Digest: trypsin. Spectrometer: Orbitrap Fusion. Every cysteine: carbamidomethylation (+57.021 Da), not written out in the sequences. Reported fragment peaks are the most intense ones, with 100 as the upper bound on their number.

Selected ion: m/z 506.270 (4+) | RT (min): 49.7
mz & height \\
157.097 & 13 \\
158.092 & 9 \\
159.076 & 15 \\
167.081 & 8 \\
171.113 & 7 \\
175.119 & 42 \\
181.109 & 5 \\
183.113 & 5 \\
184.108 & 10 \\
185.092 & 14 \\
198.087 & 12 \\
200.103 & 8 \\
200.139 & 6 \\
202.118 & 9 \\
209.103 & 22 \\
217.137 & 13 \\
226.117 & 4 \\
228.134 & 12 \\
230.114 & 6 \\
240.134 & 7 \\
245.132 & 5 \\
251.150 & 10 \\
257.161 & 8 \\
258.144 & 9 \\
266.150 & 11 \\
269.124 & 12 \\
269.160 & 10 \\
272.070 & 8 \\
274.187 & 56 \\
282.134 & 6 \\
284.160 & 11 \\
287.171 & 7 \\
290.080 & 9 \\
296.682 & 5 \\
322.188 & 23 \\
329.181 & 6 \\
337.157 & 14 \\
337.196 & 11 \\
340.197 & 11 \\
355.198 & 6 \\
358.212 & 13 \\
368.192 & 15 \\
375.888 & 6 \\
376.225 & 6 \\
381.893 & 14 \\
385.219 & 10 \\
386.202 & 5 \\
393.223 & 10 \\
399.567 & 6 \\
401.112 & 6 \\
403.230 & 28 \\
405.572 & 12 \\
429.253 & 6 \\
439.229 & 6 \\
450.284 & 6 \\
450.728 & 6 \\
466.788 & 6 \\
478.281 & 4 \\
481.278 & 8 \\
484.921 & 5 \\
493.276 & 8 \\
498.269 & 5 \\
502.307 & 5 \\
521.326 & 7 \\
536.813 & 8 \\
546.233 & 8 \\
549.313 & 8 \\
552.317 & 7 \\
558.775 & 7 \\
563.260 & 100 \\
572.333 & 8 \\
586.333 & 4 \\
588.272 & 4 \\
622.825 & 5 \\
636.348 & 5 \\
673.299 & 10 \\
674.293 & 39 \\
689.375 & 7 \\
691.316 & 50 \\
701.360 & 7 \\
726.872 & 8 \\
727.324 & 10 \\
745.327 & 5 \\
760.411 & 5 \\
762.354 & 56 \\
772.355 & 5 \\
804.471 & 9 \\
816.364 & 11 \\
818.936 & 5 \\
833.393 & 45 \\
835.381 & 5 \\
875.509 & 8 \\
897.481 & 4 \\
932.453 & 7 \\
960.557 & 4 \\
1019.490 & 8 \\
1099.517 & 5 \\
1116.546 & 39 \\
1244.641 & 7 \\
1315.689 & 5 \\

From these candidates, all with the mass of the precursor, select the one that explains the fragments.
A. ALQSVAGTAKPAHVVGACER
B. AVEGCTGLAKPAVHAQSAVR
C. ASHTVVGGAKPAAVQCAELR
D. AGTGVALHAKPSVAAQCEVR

D, AGTGVALHAKPSVAAQCEVR. The matched b and y ions number 4 for A, 3 for B, 2 for C and 22 for D.

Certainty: 0.99
Matched peaks:
ion	m/z
y4	563.26
y2	274.19
y6	762.35
y5	691.32
y7	833.39
y1	175.12
y5-NH3	674.29
y10	1116.55
y3	403.23
internal-ALH	322.19
internal-HA	209.10
internal-GT	159.08
b5-H2O	368.19
internal-PS	185.09
y5-H2O++	337.16
internal-GV	157.10
internal-GVA	228.13
b4-H2O	269.12
internal-PSV-H2O	266.15
internal-PSV	284.16
internal-HAK	337.20
y7-NH3	816.36
internal-LH	251.15
internal-ALHA	393.22
y3-H2O	385.22
internal-CE	290.08
y3++	202.12
internal-TGV	258.14
y1-NH3	158.09
y13++	726.87
internal-CE-H2O	272.07
internal-PS-H2O	167.08
y2-NH3	257.16
y9	1019.49
internal-AQ	200.10
y4-NH3	546.23
b8-H2O	689.38
internal-TGV-H2O	240.13
y10++	558.78
y11	1244.64
b7-H2O	552.32
y8	932.45
internal-VA	171.11
internal-PSVA	355.20
b3	230.11
y4++	282.13
internal-AK	200.14
y12+++	439.23
internal-LHAK	450.28
internal-TGVA	329.18
y10-NH3	1099.52
y6-NH3	745.33
b9-H2O	760.41
y15++	818.94
b5	386.20
y11++	622.83
y12	1315.69
internal-HA-CO	181.11
y13+++	484.92
b13-H2O++	586.33